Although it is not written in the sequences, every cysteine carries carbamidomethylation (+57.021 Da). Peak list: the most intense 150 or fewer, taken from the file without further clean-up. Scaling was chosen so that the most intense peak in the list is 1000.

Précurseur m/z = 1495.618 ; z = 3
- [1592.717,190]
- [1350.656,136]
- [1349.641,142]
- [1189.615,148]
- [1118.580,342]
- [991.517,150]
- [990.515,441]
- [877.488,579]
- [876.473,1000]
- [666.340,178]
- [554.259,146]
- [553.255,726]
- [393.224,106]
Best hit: NVIGGFECTCEEGFEPGPM[+15.9949]M[+15.9949]TCEDINECAQNPLLCAFR
Confidence: 60%
Measured neutral mass: 4483.832 Da
Fragment annotation:
y7: 876.473
y4: 553.255
y8: 990.515
y9: 1118.580
y13: 1592.717
y5: 666.340
y8 isotope: 991.517
y10: 1189.615
y4 isotope: 554.259
y11: 1349.641
y11 isotope: 1350.656
y3: 393.224

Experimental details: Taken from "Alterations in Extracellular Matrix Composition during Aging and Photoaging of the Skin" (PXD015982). The sample originates from Homo sapiens. Cryo-milled skin was extracted step-wise into a cellular fraction (NaCl/CHAPS), a soluble ECM fraction (chaotrope) and an insoluble ECM fraction (CNBr digest). Each fraction was digested by FASP with trypsin and analysed by nanoLC C18 120-min gradient on an LTQ Orbitrap Velos with top-20 CID. Sample details: material: skin, inner arm (sun-protected). Digestion: trypsin. Recorded on LTQ Orbitrap Velos.